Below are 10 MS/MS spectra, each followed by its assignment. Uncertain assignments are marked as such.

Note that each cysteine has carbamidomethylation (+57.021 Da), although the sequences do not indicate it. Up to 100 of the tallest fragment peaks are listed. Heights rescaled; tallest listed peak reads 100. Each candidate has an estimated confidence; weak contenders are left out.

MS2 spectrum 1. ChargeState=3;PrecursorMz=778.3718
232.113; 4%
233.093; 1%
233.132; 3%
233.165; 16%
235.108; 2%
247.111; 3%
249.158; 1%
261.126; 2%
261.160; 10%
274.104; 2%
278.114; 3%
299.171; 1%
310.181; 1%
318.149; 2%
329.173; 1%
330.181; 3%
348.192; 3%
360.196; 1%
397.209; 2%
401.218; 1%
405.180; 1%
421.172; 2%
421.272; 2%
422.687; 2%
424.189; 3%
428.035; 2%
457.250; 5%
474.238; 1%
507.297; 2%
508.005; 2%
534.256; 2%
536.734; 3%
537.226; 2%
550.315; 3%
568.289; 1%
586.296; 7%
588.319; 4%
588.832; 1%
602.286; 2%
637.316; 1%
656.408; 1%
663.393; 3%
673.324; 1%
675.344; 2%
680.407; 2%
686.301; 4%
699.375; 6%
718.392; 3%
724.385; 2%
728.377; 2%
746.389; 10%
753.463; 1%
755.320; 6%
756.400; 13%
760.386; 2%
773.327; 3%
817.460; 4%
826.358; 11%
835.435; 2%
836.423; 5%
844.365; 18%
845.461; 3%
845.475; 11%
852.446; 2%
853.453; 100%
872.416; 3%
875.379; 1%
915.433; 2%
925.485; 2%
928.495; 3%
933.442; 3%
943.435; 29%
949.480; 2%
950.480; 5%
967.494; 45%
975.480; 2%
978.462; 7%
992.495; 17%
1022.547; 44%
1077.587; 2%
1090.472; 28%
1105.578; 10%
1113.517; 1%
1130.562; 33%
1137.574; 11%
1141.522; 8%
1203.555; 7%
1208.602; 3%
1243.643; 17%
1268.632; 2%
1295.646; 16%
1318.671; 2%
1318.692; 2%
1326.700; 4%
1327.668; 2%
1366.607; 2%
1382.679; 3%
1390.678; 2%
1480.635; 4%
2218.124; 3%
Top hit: S[Phospho]R[Label:13C(6)]ENLSAVM[Oxidation]LYNPGLEFER[Label:13C(6)]
P(correct): 0.98
PTMs: phosphorylation on S1, a heavy SILAC label on R2, oxidation on M9 and a heavy SILAC label on R19
Molecular formula: C85[13C]12H154N27O35PS
Theoretical neutral mass: 2332.0962 Da
Share of listed intensity explained: 66%
Source protein: Kinesin-like protein KIF16B (KIF16B, Q96L93)
Order not fixed by the main ion series: S1-L5, E18-R19
Interpreted peaks: {"233.132": "internal M[Oxidation]L-CO", "247.111": "internal VM[Oxidation]", "261.126": "internal M[Oxidation]L", "278.114": "internal YN", "310.181": "y2", "318.149": "internal AVM[Oxidation]", "360.196": "internal VM[Oxidation]L", "397.209": "internal PGLE", "405.180": "internal SAVM[Oxidation]", "422.687": "b7++", "424.189": "internal M[Oxidation]LY", "457.250": "y3", "536.734": "b9-H2O++", "537.226": "b9-NH3++", "568.289": "y4-H2O", "586.296": "y4", "588.319": "b5-H3PO4", "602.286": "b10++", "673.324": "internal PGLEFE", "675.344": "b6-H3PO4", "686.301": "b5", "699.375": "y5", "746.389": "b7-H3PO4", "755.320": "b6-H2O", "756.400": "y6", "773.327": "b6", "826.358": "b7-H2O", "835.435": "y7-H2O", "836.423": "y7-NH3", "844.365": "b7", "845.461": "b8-H3PO4", "853.453": "y7", "943.435": "b8", "949.480": "y8-H2O", "950.480": "y8-NH3", "967.494": "y8", "992.495": "b9-H3PO4", "1090.472": "b9", "1105.578": "b10-H3PO4", "1130.562": "y9", "1203.555": "b10", "1243.643": "y10", "1268.632": "b11-H3PO4", "1366.607": "b11", "1382.679": "b12-H3PO4", "1390.678": "y11"}

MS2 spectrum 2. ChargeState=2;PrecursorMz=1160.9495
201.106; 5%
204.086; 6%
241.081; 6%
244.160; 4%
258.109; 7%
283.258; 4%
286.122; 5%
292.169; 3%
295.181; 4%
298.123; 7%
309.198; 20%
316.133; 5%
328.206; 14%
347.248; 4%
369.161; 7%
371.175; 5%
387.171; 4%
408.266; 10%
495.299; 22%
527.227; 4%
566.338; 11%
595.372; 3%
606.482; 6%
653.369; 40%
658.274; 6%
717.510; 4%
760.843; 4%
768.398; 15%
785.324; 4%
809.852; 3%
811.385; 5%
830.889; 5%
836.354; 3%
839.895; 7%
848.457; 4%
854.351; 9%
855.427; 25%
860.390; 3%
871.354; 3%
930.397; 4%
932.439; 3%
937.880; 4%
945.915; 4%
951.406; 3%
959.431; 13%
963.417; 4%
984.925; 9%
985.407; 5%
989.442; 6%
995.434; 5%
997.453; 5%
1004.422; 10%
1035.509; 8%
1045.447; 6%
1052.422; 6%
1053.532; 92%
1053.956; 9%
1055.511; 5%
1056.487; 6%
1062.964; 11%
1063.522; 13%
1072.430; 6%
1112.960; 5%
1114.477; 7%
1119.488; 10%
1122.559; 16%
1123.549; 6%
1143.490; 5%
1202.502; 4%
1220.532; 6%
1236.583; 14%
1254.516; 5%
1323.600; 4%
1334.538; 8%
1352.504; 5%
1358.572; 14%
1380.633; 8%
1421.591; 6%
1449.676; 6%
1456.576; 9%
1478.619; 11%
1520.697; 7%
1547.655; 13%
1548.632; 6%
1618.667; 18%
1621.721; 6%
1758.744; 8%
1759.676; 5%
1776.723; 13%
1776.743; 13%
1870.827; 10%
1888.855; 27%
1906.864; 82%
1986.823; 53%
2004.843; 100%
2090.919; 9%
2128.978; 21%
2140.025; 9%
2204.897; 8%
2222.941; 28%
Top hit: MSPMGTAS[Phospho]GSNS[Phospho]PTSDSASVQR[Label:13C(6)]
P(correct): 0.98
PTMs: phosphorylation on S8, phosphorylation on S12 and a heavy SILAC label on R22
Molecular formula: C77[13C]6H141N27O42P2S2
Theoretical neutral mass: 2319.8845 Da
Share of listed intensity explained: 44%
Source protein: AN1-type zinc finger protein 5 (ZFAND5, O76080)
Order not fixed by the main ion series: M1-P3, G5-S8, S10-N11, P13-T14, Q21-R22
Interpreted peaks: {"286.122": "internal PMG", "292.169": "y2-NH3", "298.123": "b3-H2O", "309.198": "y2", "316.133": "b3", "387.171": "internal PMGT", "408.266": "y3", "495.299": "y4", "566.338": "y5", "653.369": "y6", "658.274": "b7-H2O", "768.398": "y7", "809.852": "y16-H3PO4++", "855.427": "y8", "937.880": "y18++", "1035.509": "y10-H2O", "1053.532": "y10", "1122.559": "y11-H3PO4", "1202.502": "y11-H2O", "1220.532": "y11", "1236.583": "y12-H3PO4", "1323.600": "y13-H3PO4", "1380.633": "y14-H3PO4", "1421.591": "y13", "1478.619": "y14", "1547.655": "y15-H3PO4", "1618.667": "y16-H3PO4", "1776.743": "y18-H3PO4", "2004.843": "y20-H3PO4"}

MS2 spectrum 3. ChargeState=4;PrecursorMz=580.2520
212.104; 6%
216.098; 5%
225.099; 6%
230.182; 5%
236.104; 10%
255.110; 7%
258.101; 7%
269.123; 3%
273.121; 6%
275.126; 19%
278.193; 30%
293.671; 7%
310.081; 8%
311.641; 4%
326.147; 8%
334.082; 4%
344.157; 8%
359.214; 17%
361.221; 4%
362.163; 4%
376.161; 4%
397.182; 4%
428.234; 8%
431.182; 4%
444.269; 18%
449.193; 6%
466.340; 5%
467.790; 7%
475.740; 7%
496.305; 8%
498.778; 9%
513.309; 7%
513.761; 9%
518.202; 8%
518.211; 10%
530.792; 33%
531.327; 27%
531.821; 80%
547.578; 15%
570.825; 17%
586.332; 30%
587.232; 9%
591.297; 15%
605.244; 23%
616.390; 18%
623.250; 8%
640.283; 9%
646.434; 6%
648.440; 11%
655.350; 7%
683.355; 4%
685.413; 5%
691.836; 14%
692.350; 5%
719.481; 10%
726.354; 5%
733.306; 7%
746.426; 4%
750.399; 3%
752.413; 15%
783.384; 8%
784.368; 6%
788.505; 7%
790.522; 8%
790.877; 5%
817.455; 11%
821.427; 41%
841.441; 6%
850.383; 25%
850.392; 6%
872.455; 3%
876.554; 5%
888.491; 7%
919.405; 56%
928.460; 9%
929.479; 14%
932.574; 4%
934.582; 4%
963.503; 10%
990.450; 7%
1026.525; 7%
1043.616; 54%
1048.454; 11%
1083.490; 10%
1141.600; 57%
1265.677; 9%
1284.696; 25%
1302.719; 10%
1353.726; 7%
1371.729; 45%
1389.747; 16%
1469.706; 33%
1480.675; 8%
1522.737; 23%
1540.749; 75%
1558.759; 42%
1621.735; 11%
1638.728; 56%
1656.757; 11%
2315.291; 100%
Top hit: HHSSSSQSGS[Phospho]SIQR[Label:13C(6)]HSPS[Phospho]PR[Label:13C(6)]
P(correct): 0.20
Close rivals: HHSSSSQS[Phospho]GSSIQR[Label:13C(6)]HSPS[Phospho]PR[Label:13C(6)] (prob. 0.20); HHSSSSQSGSS[Phospho]IQR[Label:13C(6)]HSPS[Phospho]PR[Label:13C(6)] (prob. 0.15); HHSSSSQSGSSIQR[Label:13C(6)]HS[Phospho]PS[Phospho]PR[Label:13C(6)] (prob. 0.15)
Too few site-determining ions to place the modification firmly.
Interpreted peaks, taking the likeliest candidate: {"225.099": "b4++", "275.126": "b2", "278.193": "y2", "362.163": "b3", "376.161": "b7++", "431.182": "b4-H2O", "444.269": "y4-H3PO4", "449.193": "b4", "518.211": "b5-H2O", "605.244": "b6-H2O", "623.250": "b6", "691.836": "y12-H3PO4++", "733.306": "b7-H2O", "928.460": "y7", "1469.706": "y13-H3PO4"}

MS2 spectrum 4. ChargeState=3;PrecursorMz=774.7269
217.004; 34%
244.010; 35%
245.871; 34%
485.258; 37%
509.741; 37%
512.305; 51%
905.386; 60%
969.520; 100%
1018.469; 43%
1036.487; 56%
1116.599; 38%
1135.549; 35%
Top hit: R[Label:13C(6)]Y[Phospho]SDLTTLVAFPSSSVYPTK[Label:2H(4)]
P(correct): 0.75
Close rivals: R[Label:13C(6)]YS[Phospho]DLTTLVAFPSSSVYPTK[Label:2H(4)] (prob. 0.10)
Too few site-determining ions to place the modification firmly.
Source protein: DNA replication licensing factor MCM3 (MCM3, P25205)
Interpreted peaks, taking the likeliest candidate: {"485.258": "y9++", "509.741": "b8-H2O++", "512.305": "y4", "905.386": "b7-H2O", "969.520": "y9", "1018.469": "b8-H2O", "1036.487": "b8", "1116.599": "y10", "1135.549": "b9"}

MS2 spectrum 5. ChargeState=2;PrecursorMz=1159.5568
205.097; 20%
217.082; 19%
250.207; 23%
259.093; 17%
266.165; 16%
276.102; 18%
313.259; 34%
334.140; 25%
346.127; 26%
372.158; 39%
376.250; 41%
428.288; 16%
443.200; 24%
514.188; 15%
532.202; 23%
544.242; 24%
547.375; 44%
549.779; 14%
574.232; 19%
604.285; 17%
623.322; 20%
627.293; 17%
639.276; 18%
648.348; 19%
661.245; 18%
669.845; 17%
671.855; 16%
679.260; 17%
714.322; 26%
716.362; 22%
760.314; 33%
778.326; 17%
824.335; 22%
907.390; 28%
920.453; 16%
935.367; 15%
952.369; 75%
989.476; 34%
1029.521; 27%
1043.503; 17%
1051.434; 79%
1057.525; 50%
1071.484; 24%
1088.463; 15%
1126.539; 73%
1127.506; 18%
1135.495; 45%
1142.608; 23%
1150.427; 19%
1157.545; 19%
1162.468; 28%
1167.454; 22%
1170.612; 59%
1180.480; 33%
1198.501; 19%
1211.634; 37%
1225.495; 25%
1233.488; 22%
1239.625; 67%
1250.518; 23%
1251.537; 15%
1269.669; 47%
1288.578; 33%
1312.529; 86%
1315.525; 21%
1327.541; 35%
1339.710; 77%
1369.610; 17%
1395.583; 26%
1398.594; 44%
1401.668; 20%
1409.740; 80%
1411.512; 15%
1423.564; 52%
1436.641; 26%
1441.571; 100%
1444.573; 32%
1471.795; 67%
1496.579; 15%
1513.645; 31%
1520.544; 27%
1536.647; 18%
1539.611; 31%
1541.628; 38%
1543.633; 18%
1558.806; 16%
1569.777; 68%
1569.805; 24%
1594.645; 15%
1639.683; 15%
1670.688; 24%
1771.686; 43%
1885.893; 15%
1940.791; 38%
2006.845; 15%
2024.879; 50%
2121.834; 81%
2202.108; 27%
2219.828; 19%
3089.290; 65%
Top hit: QM[Oxidation]LATTSPALMNGSGQS[Phospho]PSVLK[Label:2H(4)]
P(correct): 0.85
PTMs: oxidation on M2, phosphorylation on S17 and a SILAC label on K22
Molecular formula: C93H157[2H]4N26O36PS2
Theoretical neutral mass: 2317.0997 Da
Share of listed intensity explained: 12%
Source protein: Dedicator of cytokinesis protein 9 (DOCK9, Q9BZ29)
Order not fixed by the main ion series: Q1-M2, L3-S7, P8-A9, G13-S17, P18-K22
Interpreted peaks: {"276.102": "b2", "372.158": "b3-NH3", "443.200": "b4-NH3", "544.242": "b5-NH3", "547.375": "y5", "1043.503": "y10", "1157.545": "y11", "1288.578": "y12", "1401.668": "y13", "1471.795": "y15-H3PO4", "1558.806": "y16-H3PO4", "1569.777": "y15"}

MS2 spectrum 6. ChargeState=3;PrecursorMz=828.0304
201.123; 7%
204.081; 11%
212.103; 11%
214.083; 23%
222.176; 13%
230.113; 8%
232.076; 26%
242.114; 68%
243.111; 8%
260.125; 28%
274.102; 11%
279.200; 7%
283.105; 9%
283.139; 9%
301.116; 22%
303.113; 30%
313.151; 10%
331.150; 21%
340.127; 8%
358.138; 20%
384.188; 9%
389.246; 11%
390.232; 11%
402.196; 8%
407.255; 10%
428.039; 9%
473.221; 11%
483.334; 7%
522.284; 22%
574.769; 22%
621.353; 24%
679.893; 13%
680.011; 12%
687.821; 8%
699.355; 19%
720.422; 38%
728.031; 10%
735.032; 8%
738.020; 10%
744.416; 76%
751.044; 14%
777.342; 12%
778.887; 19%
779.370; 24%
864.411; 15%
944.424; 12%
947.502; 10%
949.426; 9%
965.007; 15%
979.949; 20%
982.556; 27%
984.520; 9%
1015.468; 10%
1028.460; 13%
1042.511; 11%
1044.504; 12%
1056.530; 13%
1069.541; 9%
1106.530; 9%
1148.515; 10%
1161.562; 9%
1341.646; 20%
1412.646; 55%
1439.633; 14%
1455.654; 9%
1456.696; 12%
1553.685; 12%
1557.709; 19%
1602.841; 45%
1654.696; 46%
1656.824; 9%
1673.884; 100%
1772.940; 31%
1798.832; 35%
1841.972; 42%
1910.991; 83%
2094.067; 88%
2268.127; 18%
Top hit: SS[Phospho]GSGS[Phospho]SVADER[Label:13C(6)]VDYVVVDQQK[Label:2H(4)]
P(correct): 0.25
Close rivals: S[Phospho]SGSGS[Phospho]SVADER[Label:13C(6)]VDYVVVDQQK[Label:2H(4)] (prob. 0.25); S[Phospho]SGSGSS[Phospho]VADER[Label:13C(6)]VDYVVVDQQK[Label:2H(4)] (prob. 0.15); SS[Phospho]GSGSS[Phospho]VADER[Label:13C(6)]VDYVVVDQQK[Label:2H(4)] (prob. 0.15)
Too few site-determining ions to place the modification firmly.
Interpreted peaks, taking the likeliest candidate: {"214.083": "b3-H3PO4", "279.200": "y2", "301.116": "b4-H3PO4", "358.138": "b5-H3PO4", "389.246": "y3-H2O", "390.232": "y3-NH3", "407.255": "y3", "522.284": "y4", "621.353": "y5", "679.893": "y11++", "720.422": "y6", "744.416": "y12++", "965.007": "y17-H3PO4++", "982.556": "y8", "1042.511": "y18++", "1602.841": "y13", "1673.884": "y14", "1772.940": "y15", "1841.972": "y16-H2O"}

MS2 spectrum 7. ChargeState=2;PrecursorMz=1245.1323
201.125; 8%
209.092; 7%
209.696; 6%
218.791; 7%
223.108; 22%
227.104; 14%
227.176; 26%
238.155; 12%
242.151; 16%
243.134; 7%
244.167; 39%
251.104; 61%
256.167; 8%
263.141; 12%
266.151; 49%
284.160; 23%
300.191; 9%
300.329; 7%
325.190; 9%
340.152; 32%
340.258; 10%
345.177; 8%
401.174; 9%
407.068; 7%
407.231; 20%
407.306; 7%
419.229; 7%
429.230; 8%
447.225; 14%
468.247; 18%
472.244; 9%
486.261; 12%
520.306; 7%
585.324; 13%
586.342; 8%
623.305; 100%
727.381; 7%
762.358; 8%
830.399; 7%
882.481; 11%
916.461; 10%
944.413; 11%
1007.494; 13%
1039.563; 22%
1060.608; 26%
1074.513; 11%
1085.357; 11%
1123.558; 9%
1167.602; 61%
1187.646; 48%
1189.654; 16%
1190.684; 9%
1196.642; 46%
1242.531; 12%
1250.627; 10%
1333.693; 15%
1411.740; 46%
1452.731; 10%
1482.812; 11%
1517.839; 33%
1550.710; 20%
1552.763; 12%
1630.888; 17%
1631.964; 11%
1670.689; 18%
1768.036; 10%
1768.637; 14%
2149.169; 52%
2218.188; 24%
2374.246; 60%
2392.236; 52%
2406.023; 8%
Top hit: LIIQSN[Deamidated]GLVT[Phospho]TTPTSSQFLYPK
P(correct): 0.75
Interpreted peaks: {"227.176": "b2", "244.167": "y2", "340.258": "b3", "407.231": "y3", "520.306": "y4", "882.481": "y7", "1167.602": "y10", "1250.627": "y11-H2O", "1452.731": "y13-H3PO4", "1550.710": "y13"}

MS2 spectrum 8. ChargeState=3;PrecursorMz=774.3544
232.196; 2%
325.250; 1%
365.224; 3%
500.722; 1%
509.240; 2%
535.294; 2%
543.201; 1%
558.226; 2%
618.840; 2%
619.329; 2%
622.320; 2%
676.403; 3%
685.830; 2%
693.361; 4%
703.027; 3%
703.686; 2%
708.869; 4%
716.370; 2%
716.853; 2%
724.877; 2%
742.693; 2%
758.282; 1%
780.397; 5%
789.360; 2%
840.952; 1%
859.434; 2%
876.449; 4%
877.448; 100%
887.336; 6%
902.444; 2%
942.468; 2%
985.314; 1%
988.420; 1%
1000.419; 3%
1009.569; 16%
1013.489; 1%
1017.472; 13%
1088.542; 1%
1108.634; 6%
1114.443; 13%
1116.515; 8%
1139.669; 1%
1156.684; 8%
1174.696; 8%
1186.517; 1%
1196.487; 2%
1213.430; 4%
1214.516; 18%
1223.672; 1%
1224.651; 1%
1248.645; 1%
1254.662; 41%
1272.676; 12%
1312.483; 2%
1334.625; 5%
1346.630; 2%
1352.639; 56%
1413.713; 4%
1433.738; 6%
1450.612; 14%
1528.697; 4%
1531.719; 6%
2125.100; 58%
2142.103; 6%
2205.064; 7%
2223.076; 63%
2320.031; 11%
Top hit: S[Phospho]R[Label:13C(6)]SGS[Phospho]SQELDVK[Label:2H(4)]PSASPQER[Label:13C(6)]
P(correct): 0.45
Close rivals: S[Phospho]R[Label:13C(6)]S[Phospho]GSSQELDVK[Label:2H(4)]PSASPQER[Label:13C(6)] (prob. 0.30); SR[Label:13C(6)]S[Phospho]GS[Phospho]SQELDVK[Label:2H(4)]PSASPQER[Label:13C(6)] (prob. 0.15)
Too few site-determining ions to place the modification firmly.
Source protein: Serine/arginine repetitive matrix protein 2 (SRRM2, Q9UQ35)
Interpreted peaks, taking the likeliest candidate: {"500.722": "b9-H3PO4++", "535.294": "y4", "543.201": "b5-H3PO4", "558.226": "b10-H3PO4++", "622.320": "y5", "693.361": "y6", "724.877": "y13-NH3++", "758.282": "b7-H3PO4", "780.397": "y7", "840.952": "y15++", "859.434": "y8-H2O", "877.448": "y8", "887.336": "b8-H3PO4", "985.314": "b8", "1000.419": "b9-H3PO4", "1009.569": "y9", "1108.634": "y10", "1213.430": "b10", "1214.516": "b11-H3PO4", "1223.672": "y11", "1312.483": "b11", "1346.630": "b12-H3PO4"}

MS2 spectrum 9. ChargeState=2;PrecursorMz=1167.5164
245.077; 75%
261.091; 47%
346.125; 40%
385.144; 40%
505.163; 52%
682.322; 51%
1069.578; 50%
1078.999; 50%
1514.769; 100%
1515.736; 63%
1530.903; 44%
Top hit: DEMEEWSASEASLFEEALEK[Label:2H(4)]
P(correct): 0.60
Interpreted peaks: {"245.077": "b2", "261.091": "internal EM", "505.163": "b4", "1069.578": "y9", "1514.769": "y14"}

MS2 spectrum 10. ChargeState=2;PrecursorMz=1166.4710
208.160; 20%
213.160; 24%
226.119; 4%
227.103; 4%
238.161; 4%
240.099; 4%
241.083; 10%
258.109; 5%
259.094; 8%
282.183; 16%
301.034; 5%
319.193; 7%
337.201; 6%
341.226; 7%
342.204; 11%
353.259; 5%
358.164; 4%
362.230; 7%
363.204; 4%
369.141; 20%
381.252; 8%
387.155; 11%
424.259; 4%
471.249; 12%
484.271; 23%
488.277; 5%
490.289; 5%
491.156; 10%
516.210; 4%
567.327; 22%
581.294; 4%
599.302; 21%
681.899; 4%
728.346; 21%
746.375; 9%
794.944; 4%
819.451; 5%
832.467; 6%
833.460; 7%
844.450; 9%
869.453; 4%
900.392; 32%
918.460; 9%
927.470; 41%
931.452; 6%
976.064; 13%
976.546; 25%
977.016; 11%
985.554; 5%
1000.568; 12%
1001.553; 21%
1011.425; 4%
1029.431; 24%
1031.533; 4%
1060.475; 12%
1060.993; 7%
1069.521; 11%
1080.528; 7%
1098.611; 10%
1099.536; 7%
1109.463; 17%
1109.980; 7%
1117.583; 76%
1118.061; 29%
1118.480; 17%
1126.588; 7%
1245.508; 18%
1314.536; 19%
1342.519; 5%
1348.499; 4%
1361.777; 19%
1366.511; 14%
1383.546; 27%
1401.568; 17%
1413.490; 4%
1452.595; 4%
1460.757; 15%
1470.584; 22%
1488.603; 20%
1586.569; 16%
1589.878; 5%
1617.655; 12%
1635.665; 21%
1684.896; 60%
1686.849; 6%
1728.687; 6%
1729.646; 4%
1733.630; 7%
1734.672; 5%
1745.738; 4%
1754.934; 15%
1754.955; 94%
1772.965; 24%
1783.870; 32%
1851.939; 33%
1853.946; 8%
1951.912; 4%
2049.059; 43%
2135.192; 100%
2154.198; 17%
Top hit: LVEEQFSSS[Phospho]SEEGDEDFEGK[Label:2H(4)]
P(correct): 0.80
Close rivals: LVEEQFSS[Phospho]SSEEGDEDFEGK[Label:2H(4)] (prob. 0.10)
Too few site-determining ions to place the modification firmly.
Source protein: NF-X1-type zinc finger protein NFXL1 (NFXL1, Q6ZNB6)
Interpreted peaks, taking the likeliest candidate: {"208.160": "y2", "213.160": "b2", "319.193": "y3-H2O", "337.201": "y3", "342.204": "b3", "358.164": "internal VEE", "369.141": "internal EEQ-H2O", "387.155": "internal EEQ", "471.249": "b4", "484.271": "y4", "581.294": "b5-H2O", "599.302": "b5", "728.346": "y6", "746.375": "b6", "900.392": "y8", "1011.425": "y9-H2O", "1029.431": "y9", "1245.508": "y11", "1314.536": "y12-H3PO4", "1401.568": "y13-H3PO4", "1488.603": "y14-H3PO4", "1586.569": "y14", "1635.665": "b15-H3PO4", "1733.630": "b15"}

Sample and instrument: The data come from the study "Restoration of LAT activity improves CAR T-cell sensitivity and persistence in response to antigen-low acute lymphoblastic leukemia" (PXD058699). Species sampled: Homo sapiens. The digesting enzyme was trypsin. Instrument for these spectra: Q Exactive HF-X. Note that fragments of known charge are reported as if singly charged.